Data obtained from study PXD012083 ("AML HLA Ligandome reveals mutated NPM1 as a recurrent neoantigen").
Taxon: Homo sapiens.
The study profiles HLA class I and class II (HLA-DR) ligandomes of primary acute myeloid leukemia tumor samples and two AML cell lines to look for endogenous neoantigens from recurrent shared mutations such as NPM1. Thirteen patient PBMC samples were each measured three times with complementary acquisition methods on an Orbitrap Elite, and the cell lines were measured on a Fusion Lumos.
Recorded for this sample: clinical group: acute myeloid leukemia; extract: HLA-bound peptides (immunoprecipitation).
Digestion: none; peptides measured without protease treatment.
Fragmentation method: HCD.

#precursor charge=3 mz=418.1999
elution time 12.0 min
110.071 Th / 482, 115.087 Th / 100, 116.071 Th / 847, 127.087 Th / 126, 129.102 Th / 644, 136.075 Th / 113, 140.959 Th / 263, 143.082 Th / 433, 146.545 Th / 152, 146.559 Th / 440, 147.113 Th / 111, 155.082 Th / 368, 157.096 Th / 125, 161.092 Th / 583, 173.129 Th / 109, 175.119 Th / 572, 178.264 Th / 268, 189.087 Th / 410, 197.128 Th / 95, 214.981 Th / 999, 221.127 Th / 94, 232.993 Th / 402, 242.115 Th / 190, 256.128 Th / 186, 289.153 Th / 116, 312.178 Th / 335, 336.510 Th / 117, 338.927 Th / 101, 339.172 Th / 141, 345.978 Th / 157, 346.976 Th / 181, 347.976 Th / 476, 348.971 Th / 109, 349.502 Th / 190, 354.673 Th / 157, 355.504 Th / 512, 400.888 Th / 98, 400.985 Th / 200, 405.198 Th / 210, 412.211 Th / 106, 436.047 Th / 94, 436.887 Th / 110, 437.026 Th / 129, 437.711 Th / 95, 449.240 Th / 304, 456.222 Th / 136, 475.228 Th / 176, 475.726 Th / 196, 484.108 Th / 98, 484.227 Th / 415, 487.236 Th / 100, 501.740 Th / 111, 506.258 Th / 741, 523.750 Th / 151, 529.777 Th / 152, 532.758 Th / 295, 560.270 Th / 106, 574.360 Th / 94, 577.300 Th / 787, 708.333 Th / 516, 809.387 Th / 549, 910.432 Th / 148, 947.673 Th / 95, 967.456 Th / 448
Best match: STPGTTMAGHHR, near certain
PTMs: none
Molecular formula: C50H81N19O17S
Calculated monoisotopic mass: 1251.5779 Da
Bond coverage: 10 of 11
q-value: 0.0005
Source protein: Forkhead box protein J3 (FOXJ3, Q9UPW0)
Position in protein: 577-588
Taxon: Homo sapiens
Measured neutral mass: 1251.578 Da
Residues the ladder does not order: S1-T2
Matched peaks:
y_1	175.119
y_2	312.178
y_3	449.240
y_4	506.258
y_5	577.300
y_5 2+	289.153
y_6	708.333
y_6 2+	354.673
y_7	809.387
y_7 2+	405.198
y_8	910.432
y_9	967.456
y_9 2+	484.227
y_10 2+	532.758
b_2	189.087
y_5-NH3	560.270
y_9-H2O 2+	475.228
y_10-H2O 2+	523.750
a_2	161.092
int. PG-CO	127.087
int. PG	155.082
int. TPG	256.128
immonium H	110.071
y_9-H2O 2+ M+1	475.726